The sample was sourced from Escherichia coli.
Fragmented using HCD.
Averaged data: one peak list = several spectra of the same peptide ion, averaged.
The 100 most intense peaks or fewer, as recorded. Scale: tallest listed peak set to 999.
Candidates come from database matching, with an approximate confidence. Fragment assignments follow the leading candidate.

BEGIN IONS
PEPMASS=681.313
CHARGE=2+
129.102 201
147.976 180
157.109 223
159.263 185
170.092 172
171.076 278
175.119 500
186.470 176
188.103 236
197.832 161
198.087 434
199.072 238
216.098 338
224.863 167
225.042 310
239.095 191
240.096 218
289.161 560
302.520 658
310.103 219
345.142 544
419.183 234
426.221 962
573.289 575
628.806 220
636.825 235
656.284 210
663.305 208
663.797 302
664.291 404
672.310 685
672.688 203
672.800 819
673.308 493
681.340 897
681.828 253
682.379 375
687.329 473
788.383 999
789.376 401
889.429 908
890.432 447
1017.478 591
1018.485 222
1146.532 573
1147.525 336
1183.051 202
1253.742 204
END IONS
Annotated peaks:
157.11 y1-H2O
175.12 y1
188.10 a2
198.09 b2-H2O
199.07 b2-NH3
216.10 b2
289.16 y2
345.14 b3
426.22 y3
573.29 y4
672.31 precursor-H2O++
672.80 precursor-NH3++
673.31 precursor-NH3++ iso1
687.33 y5
788.38 y6
789.38 y6 iso1
889.43 y7
890.43 y7 iso1
1017.48 y8
1018.49 y8 iso1
1146.53 y9
1147.53 y9 iso1
Peptide: QSEQTTNFHNR (confident, 99%)
Modified residues: none
Explained intensity: 62%
Species: Escherichia coli
Order not shown by the fragments: Q1-S2